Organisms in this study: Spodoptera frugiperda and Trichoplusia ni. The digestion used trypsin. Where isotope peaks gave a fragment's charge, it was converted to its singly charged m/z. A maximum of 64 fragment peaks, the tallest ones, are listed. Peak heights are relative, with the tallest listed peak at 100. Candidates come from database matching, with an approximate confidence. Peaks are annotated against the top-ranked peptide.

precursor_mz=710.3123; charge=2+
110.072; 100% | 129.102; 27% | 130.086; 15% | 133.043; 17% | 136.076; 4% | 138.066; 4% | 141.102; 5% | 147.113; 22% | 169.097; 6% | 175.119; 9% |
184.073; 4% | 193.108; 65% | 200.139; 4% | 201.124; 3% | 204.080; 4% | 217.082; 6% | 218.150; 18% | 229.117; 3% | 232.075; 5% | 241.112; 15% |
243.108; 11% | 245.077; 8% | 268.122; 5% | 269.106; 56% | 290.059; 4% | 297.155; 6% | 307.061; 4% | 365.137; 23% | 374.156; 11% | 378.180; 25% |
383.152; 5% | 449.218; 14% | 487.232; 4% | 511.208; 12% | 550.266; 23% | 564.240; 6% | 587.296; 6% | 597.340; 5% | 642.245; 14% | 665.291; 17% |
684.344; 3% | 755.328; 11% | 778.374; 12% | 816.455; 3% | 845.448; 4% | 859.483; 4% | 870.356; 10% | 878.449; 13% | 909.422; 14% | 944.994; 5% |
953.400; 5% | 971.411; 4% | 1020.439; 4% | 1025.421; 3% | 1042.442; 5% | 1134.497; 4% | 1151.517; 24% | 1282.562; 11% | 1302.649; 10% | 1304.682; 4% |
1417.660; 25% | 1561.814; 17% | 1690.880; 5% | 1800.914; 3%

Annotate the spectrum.
110.072 → immonium H
269.106 → b2
129.102 → y1-H2O
378.180 → y3
1151.517 → y10
550.266 → y5
365.137 → b3-H2O
147.113 → y1
218.150 → y2
133.043 → immonium C(cam)
665.291 → y6
130.086 → y1-NH3
241.112 → a2
642.245 → b5
449.218 → y4
909.422 → y8
511.208 → b4
778.374 → y7
1282.562 → y11
755.328 → b6
243.108 → int. NQ
870.356 → b7
217.082 → int. DT
953.400 → b8-H2O
232.075 → int. AC[Carbamidomethyl]
383.152 → b3
1042.442 → b9
200.139 → y2-H2O
204.080 → int. AC[Carbamidomethyl]-CO
1020.439 → y9-NH3
971.411 → b8
487.232 → int. NQMI
1134.497 → y10-NH3
229.117 → int. ID
1025.421 → b9-NH3
201.124 → y2-NH3

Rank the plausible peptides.
HMNQMIDTAC[Carbamidomethyl]AK
Posterior probability: 99%

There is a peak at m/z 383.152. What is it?
m/z: 383.152 | Ion: b3 | Description: the first 3 residues (HMN), charge 1+